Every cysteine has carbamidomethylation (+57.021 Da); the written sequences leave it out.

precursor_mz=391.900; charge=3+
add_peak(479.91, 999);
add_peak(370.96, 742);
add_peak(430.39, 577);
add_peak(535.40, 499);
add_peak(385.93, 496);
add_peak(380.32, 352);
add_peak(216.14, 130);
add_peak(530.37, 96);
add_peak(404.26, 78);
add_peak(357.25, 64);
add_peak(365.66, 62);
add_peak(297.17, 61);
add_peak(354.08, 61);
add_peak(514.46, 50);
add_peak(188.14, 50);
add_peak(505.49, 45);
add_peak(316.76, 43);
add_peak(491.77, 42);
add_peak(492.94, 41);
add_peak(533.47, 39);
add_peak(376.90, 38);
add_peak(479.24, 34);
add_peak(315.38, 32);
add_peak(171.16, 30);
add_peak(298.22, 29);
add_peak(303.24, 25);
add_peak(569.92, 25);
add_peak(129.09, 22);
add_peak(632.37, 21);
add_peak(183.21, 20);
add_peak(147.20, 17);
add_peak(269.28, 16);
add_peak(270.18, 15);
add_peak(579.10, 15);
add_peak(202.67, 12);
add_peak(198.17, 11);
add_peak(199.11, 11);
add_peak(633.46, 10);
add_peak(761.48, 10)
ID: NTVVKVEGISK 0.99
Modifications: none
Molecular formula: C51H92N14O17
Monoisotopic mass: 1172.6765 Da
Share of listed intensity explained: 54%
Backbone bonds with an ion: 6 of 10
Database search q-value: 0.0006
From protein: Large ribosomal subunit protein uL6 (rplF, A6QJ77)
Position in protein: 128-138
Residues the ladder does not order: V4-K5, G8-K11
Ion assignments: y9++ 479.91; y8++ 430.39; b7++ 385.93; b2 216.14; y10++ 530.37; y4 404.26; b3-H2O 297.17; a2 188.14; y6++ 316.76; y5 533.47; b3 315.38; y1-H2O 129.09; y6 632.37; y6 iso1 633.46

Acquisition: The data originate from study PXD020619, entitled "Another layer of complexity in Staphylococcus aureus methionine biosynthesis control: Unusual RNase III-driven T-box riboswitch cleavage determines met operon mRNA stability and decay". Source species: Staphylococcus aureus subsp. aureus str. Newman. Recorded for this sample: strain: Newman; material: cells; medium: chemically defined medium without methionine; treatment: methionine addition after methionine deprivation; dose: 10 mM methionine. The proteins were cleaved with trypsin. Fragment masses are of low resolution, good to about 0.5 m/z.